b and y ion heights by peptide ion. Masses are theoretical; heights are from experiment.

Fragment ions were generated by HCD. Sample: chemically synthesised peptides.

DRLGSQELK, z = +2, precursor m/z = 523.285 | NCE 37
147.113 44 y1
260.197 28 y2
272.135 7 b2
329.169 3 b6++
385.219 2 b3
389.239 2 y3
393.691 3 b7++
442.241 7 b4
465.772 15 y8++
529.273 14 b5
604.330 2 y5
657.331 43 b6
661.352 6 y6
774.436 5 y7
786.374 100 b7
899.458 14 b8

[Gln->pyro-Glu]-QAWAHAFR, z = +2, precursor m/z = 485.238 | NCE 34
175.119 26 y1
183.076 4 b2
265.645 84 y4++
301.164 34 y5++
322.187 29 y2
369.156 45 b3
393.224 100 y3
429.722 3 y7++
440.193 5 b4
530.283 93 y4
577.252 14 b5
601.320 58 y5
648.289 7 b6
787.400 5 y6
795.357 1 b7

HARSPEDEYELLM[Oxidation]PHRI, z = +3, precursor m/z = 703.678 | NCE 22
288.203 16 y2
335.179 11 y5++
397.183 12 b7++
448.263 19 y7++
461.704 14 b8++
522.315 87 y4
543.236 31 b9++
607.757 90 b10++
664.299 90 b11++
669.350 47 y5
678.332 18 b6
720.841 63 b12++
782.434 32 y6
794.359 100 b13++
895.518 19 y7
911.415 16 b15++

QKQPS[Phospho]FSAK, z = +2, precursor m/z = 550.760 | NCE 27
147.113 29 y1
218.150 11 y2
257.161 26 b2
305.182 17 y3
385.219 77 b3
452.250 20 y4
486.731 15 y8++
716.302 100 y6
844.360 11 y7

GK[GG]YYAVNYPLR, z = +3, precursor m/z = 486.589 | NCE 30
175.119 18 y1
193.132 10 y3++
274.663 4 y4++
288.203 8 y2
300.167 7 b2
385.256 94 y3
398.703 1 b6++
463.230 13 b3
548.319 46 y4
626.293 10 b4
662.362 100 y5
697.330 56 b5
761.430 14 y6
796.399 13 b6
832.468 7 y7
910.442 9 b7

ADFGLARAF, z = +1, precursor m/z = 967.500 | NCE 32
237.123 2 y2
334.140 1 b3
391.161 12 b4
393.224 2 y3
464.262 2 y4
504.245 7 b5
575.282 3 b6
634.367 9 y6
731.383 10 b7
781.436 100 y7
802.421 3 b8

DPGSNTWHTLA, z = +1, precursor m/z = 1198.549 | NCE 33
213.087 5 b2
270.108 4 b3
304.187 3 y3
357.140 8 b4
441.246 100 y4
471.183 13 b5
572.231 48 b6
627.325 24 y5
728.373 11 y6
758.310 68 b7
842.416 6 y7
895.369 64 b8
929.448 5 y8
986.469 13 y9
996.417 46 b9
1083.522 94 y10
1109.501 22 b10

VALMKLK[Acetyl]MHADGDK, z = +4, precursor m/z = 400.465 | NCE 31
147.113 50 y1
171.113 34 b2
262.140 13 y2
284.197 30 b3
319.161 54 y3
321.646 5 y6++
395.541 4 y10+++
415.237 11 b4
434.188 25 y4
439.221 19 y11+++
472.219 27 y8++
476.916 6 y12+++
500.595 10 y13+++
505.225 42 y5
528.761 52 y9++
543.332 19 b5
592.808 100 y10++
642.284 48 y6
658.328 55 y11++
773.325 49 y7
943.430 43 y8
1056.514 51 y9
1184.609 4 y10